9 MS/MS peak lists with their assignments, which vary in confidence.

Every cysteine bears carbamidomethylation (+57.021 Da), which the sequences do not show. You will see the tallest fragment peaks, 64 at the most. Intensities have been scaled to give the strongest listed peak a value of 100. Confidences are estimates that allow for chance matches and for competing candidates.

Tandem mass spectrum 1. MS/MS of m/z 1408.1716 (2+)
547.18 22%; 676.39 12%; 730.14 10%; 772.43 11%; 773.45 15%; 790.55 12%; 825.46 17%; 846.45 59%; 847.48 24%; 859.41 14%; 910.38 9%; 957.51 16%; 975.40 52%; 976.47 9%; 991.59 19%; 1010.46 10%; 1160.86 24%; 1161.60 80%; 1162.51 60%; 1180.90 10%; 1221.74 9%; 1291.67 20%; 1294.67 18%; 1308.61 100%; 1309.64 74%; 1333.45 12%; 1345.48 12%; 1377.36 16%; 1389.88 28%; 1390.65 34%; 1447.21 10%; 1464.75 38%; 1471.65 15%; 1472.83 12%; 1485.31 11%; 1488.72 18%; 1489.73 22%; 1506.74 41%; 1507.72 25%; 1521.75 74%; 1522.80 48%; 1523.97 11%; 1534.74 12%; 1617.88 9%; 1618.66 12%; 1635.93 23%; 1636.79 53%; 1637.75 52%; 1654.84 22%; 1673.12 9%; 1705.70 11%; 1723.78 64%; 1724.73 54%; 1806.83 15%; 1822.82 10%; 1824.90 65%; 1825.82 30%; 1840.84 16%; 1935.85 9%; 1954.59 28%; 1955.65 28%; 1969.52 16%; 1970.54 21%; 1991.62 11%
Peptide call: N(deam)TIFTNVAETSDGGVFWEGLEGEVSR (prob. 50%) / NTIFTN(deam)VAETSDGGVFWEGLEGEVSR (prob. 30%) / NTIFTNVAETSDGGVFWEGLEGEVSR isolated at M+1 (prob. 10%)
The 1 Da shift has two readings: isotope or deamidation.
Ion assignments (top candidate):
y5: 547.18
y6: 676.39
y7-NH3: 772.43
b7-H2O: 773.45
y8: 846.45
y8 iso1: 847.48
y9-H2O: 957.51
y9: 975.40
y9 iso1: 976.47
b9: 991.59
y10: 1161.60
y10 iso1: 1162.51
b12: 1294.67
y11: 1308.61
y11 iso1: 1309.64
b14-H2O or y12-NH3: 1390.65
y13: 1464.75
b15-H2O: 1489.73
b15: 1507.72
y14: 1521.75
y14 iso1: 1522.80
y15: 1636.79
y15 iso1: 1637.75
b16: 1654.84
y16: 1723.78
y16 iso1: 1724.73
y17-H2O: 1806.83
b17-H2O: 1822.82
y17: 1824.90
y17 iso1: 1825.82
b17: 1840.84
y18-H2O: 1935.85

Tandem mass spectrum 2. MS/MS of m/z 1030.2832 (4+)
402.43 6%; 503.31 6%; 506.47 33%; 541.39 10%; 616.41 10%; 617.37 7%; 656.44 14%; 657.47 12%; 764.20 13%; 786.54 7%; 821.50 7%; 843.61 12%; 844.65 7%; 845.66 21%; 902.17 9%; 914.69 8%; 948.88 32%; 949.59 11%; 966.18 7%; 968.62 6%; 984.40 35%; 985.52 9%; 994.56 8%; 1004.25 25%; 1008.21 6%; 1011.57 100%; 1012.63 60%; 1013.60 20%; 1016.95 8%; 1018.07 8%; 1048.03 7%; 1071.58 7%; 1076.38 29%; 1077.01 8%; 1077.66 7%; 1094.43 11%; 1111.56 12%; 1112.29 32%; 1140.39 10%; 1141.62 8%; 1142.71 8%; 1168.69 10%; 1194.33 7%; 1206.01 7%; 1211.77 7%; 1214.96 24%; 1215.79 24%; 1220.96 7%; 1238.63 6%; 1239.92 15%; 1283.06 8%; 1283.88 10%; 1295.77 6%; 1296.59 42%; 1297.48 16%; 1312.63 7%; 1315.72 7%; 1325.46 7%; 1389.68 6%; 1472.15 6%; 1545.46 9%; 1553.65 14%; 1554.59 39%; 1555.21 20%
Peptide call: INSLLDPQSPFLELSQLAGYQLYGEDDVPAGGIITGIGR isolated at M+1 (prob. 30%) / INSLLDPQSPFLELSQ(deam)LAGYQLYGEDDVPAGGIITGIGR (prob. 30%) / INSLLDPQSPFLELSQLAGYQ(deam)LYGEDDVPAGGIITGIGR (prob. 20%) / INSLLDPQ(deam)SPFLELSQLAGYQLYGEDDVPAGGIITGIGR (prob. 5%)
The 1 Da shift has two readings: isotope or deamidation.
Ion assignments (top candidate):
y4: 402.43
y5: 503.31
y11^2: 506.47
b5: 541.39
y6: 616.41
b6: 656.44
y16^2: 764.20
y8: 786.54
y9: 843.61
y9 iso1: 844.65
y17^2: 845.66
y18^2: 902.17
y10: 914.69
b17^2: 948.88
y19^2: 966.18
b9: 968.62
b18^2: 984.40
y11-NH3: 994.56
y11: 1011.57
y21^2: 1076.38
b20^2: 1094.43
y22^2: 1111.56
b22^2: 1214.96
b23^2: 1296.59
b24-H2O^2: 1315.72
b28^2: 1553.65

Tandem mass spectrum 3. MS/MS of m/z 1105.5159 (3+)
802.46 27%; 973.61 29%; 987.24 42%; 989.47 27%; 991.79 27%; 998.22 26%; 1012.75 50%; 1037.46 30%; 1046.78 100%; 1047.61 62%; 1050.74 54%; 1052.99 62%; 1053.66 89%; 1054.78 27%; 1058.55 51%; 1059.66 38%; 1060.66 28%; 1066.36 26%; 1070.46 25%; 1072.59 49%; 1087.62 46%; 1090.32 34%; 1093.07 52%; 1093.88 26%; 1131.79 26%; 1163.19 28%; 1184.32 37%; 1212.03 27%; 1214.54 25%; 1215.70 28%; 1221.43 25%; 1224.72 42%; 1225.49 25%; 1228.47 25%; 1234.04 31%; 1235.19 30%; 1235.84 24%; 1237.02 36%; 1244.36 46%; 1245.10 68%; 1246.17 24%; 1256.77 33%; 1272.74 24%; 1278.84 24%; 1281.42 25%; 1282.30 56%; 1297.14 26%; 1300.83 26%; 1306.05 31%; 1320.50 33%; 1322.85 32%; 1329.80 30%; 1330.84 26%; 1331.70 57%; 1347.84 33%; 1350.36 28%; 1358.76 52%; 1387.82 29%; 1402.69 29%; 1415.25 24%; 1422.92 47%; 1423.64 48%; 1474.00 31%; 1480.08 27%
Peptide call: VGPDTEN(deam)IYTDDFFEKLDGVANALDNVDAR (prob. 20%) / VGPDTENIYTDDFFEKLDGVAN(deam)ALDNVDAR (prob. 15%) / VGPDTENIYTDDFFEKLDGVANALDNVDAR isolated at M+1 (prob. 10%)
Ion assignments (top candidate):
y7: 802.46
y9: 987.24
y28^3: 1053.66
y10: 1058.55
y10 iso1: 1059.66
b19-H2O^2: 1070.46
y21^2: 1163.19
y12: 1214.54
b22^2: 1221.43
y13: 1329.80
y13 iso1: 1330.84
y24^2: 1358.76
y25^2: 1423.64
y26^2: 1474.00

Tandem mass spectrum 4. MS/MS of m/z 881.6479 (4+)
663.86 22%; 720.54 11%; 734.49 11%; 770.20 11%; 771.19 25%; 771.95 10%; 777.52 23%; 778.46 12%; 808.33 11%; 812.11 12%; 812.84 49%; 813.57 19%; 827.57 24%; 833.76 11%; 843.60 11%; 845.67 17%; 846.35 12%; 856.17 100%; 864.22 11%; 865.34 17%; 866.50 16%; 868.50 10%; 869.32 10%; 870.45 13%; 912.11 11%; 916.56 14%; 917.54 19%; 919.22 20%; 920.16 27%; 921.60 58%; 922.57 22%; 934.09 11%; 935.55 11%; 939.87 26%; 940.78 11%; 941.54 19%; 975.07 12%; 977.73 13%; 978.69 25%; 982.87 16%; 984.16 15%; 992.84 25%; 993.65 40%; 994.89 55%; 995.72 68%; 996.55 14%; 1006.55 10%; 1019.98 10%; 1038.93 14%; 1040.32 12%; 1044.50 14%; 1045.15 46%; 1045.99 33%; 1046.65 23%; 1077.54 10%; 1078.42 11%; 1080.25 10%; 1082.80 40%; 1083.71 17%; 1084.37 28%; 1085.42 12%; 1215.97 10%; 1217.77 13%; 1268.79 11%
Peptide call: FMLGEEASQTDCAVFGILSQIHWHGCGGASEK isolated at M+1 (prob. 30%) / FMLGEEASQTDCAVFGILSQ(deam)IHWHGCGGASEK (prob. 30%) / FMLGEEASQ(deam)TDCAVFGILSQIHWHGCGGASEK (prob. 15%)
Ion assignments (top candidate):
b8: 865.34
y17^2: 919.22
b9: 993.65

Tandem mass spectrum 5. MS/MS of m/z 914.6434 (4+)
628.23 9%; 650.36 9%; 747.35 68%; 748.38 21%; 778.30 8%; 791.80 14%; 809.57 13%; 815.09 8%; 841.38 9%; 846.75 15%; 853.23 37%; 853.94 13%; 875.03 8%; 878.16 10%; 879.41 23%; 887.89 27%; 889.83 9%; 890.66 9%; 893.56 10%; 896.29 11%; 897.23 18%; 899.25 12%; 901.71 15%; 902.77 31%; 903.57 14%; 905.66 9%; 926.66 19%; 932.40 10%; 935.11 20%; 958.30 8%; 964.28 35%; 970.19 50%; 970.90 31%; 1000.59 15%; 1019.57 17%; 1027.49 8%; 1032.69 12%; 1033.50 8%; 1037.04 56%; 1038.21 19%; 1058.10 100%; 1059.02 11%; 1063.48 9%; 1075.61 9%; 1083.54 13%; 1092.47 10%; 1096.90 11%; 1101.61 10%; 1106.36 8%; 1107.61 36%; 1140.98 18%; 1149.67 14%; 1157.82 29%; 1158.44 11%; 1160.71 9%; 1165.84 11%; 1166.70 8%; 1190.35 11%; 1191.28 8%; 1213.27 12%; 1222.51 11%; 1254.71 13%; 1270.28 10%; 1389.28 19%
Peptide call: no confident match

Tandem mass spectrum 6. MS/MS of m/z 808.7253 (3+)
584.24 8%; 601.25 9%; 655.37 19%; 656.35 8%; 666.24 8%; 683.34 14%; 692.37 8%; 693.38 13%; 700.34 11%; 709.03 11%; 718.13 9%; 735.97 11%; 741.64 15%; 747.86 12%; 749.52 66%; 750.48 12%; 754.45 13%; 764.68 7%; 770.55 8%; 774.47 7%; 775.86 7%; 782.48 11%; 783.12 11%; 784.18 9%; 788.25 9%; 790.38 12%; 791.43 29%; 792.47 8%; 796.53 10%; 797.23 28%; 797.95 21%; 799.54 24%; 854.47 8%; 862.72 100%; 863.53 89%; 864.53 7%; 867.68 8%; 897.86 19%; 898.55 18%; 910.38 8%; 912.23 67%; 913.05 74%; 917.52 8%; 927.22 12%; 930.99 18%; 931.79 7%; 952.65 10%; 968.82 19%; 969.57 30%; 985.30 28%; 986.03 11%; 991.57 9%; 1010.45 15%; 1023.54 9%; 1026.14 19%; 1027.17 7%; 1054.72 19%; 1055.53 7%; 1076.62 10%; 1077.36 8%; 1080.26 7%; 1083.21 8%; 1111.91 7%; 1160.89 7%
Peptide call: DSNGNLVNINN(deam)ADIQADPFVHR (prob. 70%) / DSNGNLVNIN(deam)NADIQADPFVHR (prob. 10%) / DSNGNLVNINNADIQ(deam)ADPFVHR (prob. 10%)
The fragments leave the site open.
Ion assignments (top candidate):
b6-NH3: 584.24
b6: 601.25
y5: 655.37
y5 iso1: 656.35
b7-NH3 or y12-H2O^2: 683.34
y12^2: 692.37
b7: 700.34
y13^2: 749.52
y6 or y21^3: 770.55
y15^2: 862.72
b9-NH3: 910.38
y16^2: 912.23
y8: 969.57
y18^2: 1026.14
y19^2: 1054.72
y20^2: 1111.91

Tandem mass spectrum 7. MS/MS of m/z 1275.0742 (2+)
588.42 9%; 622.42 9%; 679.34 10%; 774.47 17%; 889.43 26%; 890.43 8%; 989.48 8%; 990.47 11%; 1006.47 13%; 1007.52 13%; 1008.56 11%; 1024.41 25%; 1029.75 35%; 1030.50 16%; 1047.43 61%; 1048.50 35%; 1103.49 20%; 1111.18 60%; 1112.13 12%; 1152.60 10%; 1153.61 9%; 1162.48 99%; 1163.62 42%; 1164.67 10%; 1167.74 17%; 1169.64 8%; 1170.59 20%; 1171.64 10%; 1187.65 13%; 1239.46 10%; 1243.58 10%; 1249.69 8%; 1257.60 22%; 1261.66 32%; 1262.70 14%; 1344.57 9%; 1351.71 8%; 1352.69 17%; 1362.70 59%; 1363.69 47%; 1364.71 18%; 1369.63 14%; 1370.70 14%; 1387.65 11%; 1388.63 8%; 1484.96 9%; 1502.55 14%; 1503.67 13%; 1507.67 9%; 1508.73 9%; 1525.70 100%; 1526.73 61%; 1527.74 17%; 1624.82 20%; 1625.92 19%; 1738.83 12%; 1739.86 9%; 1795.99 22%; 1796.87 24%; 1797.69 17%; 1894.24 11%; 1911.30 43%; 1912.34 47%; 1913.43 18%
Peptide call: NTIYFN(deam)GNVYTVDGTDWDQTPK (prob. 80%) / NTIYFNGN(deam)VYTVDGTDWDQTPK (prob. 15%)
The fragments leave the site open.
Ion assignments (top candidate):
y5: 588.42
b5-NH3 or y11-H2O^2: 622.42
y6: 774.47
y7: 889.43
y7 iso1: 890.43
y8: 990.47
b9-H2O: 1006.47
b9: 1024.41
y18^2: 1029.75
y9: 1047.43
y9 iso1: 1048.50
y19^2: 1111.18
y10: 1162.48
y10 iso1: 1163.62
y20^2: 1167.74
b10-H2O: 1169.64
b10-NH3: 1170.59
b10-NH3 iso1: 1171.64
b10: 1187.65
y11-H2O: 1243.58
y11: 1261.66
y11 iso1: 1262.70
y12: 1362.70
y12 iso1: 1363.69
b12-H2O: 1369.63
b12-NH3: 1370.70
b12: 1387.65
b12 iso1: 1388.63
y13-NH3: 1508.73
y13: 1525.70
y13 iso1: 1526.73
y14: 1624.82
y14 iso1: 1625.92
y15: 1738.83
y15 iso1: 1739.86
y16: 1795.99
y16 iso1: 1796.87

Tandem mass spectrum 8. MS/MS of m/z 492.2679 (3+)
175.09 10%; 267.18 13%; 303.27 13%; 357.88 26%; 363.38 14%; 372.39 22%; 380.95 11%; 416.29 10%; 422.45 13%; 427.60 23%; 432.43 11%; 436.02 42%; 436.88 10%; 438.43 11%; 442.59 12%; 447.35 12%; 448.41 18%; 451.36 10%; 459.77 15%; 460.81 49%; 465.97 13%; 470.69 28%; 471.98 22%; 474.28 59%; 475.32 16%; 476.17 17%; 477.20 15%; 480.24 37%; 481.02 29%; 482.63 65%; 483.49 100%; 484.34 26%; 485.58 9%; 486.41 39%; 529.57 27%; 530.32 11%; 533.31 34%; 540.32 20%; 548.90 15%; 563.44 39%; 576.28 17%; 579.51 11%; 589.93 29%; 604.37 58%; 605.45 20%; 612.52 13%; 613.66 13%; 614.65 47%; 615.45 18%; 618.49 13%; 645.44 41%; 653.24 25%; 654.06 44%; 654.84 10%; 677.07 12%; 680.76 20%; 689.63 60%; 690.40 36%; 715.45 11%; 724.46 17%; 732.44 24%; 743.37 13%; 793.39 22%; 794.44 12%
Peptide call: PAKPYGEQATALTK (prob. 99%)
Modifications: none
Theoretical neutral mass: 1473.7827 Da
Ion assignments:
b7^2: 372.39
y4: 432.43
y9^2: 459.77
b9^2: 471.98
precursor-H2O^3: 486.41
y5: 533.31
b5-NH3: 540.32
y11^2: 589.93
y6: 604.37
y6 iso1: 605.45
b12^2: 614.65
y12^2: 654.06
y13^2: 689.63
y7: 732.44
b7: 743.37

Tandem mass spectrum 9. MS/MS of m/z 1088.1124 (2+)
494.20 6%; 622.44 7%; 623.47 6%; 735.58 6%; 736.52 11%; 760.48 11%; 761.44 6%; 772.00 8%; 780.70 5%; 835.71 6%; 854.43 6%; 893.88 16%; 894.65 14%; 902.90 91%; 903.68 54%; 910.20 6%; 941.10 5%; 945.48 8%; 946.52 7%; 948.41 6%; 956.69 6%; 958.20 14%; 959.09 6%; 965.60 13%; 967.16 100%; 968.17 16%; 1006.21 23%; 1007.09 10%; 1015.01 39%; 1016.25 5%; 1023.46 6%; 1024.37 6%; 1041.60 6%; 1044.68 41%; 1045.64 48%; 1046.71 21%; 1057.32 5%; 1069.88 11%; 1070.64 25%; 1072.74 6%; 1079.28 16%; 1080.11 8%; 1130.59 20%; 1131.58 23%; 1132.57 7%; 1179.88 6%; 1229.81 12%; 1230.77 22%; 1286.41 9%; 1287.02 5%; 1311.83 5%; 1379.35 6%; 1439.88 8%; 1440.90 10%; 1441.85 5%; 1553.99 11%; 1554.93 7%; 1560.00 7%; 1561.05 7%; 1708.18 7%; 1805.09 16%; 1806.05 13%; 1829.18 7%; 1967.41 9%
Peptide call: LEKPFSNEGKPLVIQ(deam)FTVK (prob. 75%) / LEKPFSN(deam)EGKPLVIQFTVK (prob. 5%)
The fragments leave the site open.
Ion assignments (top candidate):
y4: 494.20
y6: 736.52
y14-H2O^2: 772.00
y7: 835.71
y15^2: 854.43
y16^2: 902.90
b8: 945.48
y17-H2O^2: 958.20
b17^2: 965.60
y17^2: 967.16
b18-H2O^2: 1006.21
b18^2: 1015.01
y9: 1045.64
y9 iso1: 1046.71
precursor-H2O^2: 1079.28
b10: 1130.59
y11: 1230.77
b13: 1439.88
y16: 1805.09
y16 iso1: 1806.05
b16: 1829.18

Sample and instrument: The biological material was derived from Magallana gigas. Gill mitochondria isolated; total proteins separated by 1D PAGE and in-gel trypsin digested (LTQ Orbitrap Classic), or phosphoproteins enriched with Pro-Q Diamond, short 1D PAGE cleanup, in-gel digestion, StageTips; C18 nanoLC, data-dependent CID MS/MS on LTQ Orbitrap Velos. Protease: trypsin. Fragment tolerance: 0.5 m/z.